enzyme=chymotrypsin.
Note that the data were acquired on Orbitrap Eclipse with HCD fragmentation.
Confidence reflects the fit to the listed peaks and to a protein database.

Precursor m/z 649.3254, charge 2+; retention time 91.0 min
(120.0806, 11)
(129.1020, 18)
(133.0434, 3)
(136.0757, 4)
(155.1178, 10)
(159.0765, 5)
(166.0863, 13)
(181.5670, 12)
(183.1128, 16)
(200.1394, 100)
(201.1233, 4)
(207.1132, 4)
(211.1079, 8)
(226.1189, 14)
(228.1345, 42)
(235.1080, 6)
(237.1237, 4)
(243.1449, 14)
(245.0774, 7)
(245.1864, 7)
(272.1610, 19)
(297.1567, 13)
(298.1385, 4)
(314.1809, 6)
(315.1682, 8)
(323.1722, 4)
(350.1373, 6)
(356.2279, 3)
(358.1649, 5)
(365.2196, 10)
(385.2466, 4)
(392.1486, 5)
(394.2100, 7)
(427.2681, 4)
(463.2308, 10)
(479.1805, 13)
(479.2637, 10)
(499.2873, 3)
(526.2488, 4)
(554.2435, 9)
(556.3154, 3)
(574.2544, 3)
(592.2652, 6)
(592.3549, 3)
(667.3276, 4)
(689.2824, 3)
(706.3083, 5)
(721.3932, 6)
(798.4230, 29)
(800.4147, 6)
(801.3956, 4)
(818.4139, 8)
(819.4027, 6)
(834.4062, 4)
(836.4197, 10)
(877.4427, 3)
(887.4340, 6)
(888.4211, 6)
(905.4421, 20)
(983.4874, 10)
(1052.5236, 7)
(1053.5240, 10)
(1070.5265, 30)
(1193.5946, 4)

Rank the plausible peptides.
NLSFDEINKAF, 0.99

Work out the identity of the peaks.
200.1394 is a(2); 228.1345 is b(2); 1070.5265 is y(9); 183.1128 is internal LS-H2O; 243.1449 is internal NK; 297.1567 is b(3)-H2O; 479.1805 is internal SFDE; 166.0863 is y(1); 120.0806 is imm F; 479.2637 is y(4); 983.4874 is y(8); 836.4197 is y(7); 365.2196 is y(3); 818.4139 is y(7)-H2O; 315.1682 is b(3); 211.1079 is b(2)-NH3; 245.0774 is internal DE; 1052.5236 is y(9)-H2O; 235.1080 is internal SF; 721.3932 is y(6); 350.1373 is internal SFD; 819.4027 is b(7); 358.1649 is internal DEI; 392.1486 is internal FDE; 706.3083 is b(6); 237.1237 is y(2); 298.1385 is b(3)-NH3; 207.1132 is internal SF-CO; 201.1233 is internal LS; 427.2681 is internal INKA; 592.3549 is y(5); 689.2824 is b(6)-NH3